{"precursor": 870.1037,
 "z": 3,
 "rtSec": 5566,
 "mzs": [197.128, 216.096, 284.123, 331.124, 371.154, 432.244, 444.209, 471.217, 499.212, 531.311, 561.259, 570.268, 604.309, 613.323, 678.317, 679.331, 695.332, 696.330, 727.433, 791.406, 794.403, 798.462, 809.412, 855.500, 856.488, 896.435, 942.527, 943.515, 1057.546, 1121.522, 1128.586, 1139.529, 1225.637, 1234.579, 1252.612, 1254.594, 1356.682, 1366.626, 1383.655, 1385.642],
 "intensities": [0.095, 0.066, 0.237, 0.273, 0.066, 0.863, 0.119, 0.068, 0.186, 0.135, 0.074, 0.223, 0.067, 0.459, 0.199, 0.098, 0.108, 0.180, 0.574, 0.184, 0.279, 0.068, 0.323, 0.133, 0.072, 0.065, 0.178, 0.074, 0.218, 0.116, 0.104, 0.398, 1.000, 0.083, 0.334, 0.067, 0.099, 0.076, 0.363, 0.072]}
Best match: EQHTSIISQDLMPADSGAPVVPSTK
Confidence: almost certain
Modified residues: none
Chemical formula: C111H182N30O40S
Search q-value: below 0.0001
Protein: Dihydroxyacetone/glyceraldehyde kinase (BATR1942_05715, A0ABM5LWF2)
Organism: Bacillus atrophaeus
Precursor neutral mass: 2607.289 Da
Peak assignments: 197.128 = PV internal; 216.096 = SQ internal; 284.123 = PAD internal; 331.124 = SQD internal; 371.154 = PADS internal; 432.244 = y4; 444.209 = ISQD internal; 499.212 = PADSGA internal; 531.311 = y5; 561.259 = b10-H2O 2+; 570.268 = b10 2+; 613.323 = y13 2+; 678.317 = b6-H2O; 696.330 = b6; 727.433 = y7; 791.406 = b7-H2O; 798.462 = y8; 809.412 = b7; 942.527 = y10; 1057.546 = y11; 1121.522 = b10-H2O; 1128.586 = y12; 1139.529 = b10; 1225.637 = y13; 1252.612 = b11; 1356.682 = y14; 1366.626 = b12-NH3; 1383.655 = b12

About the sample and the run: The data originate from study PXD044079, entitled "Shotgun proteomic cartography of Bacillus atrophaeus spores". The biological material was derived from Bacillus atrophaeus ATCC 9372. Sample details: strain: ATCC 9372; material: spores; extract: SDS-PAGE single band, trypsin digest. Proteins were subjected to digestion with trypsin. Acquisition instrument: Q Exactive HF.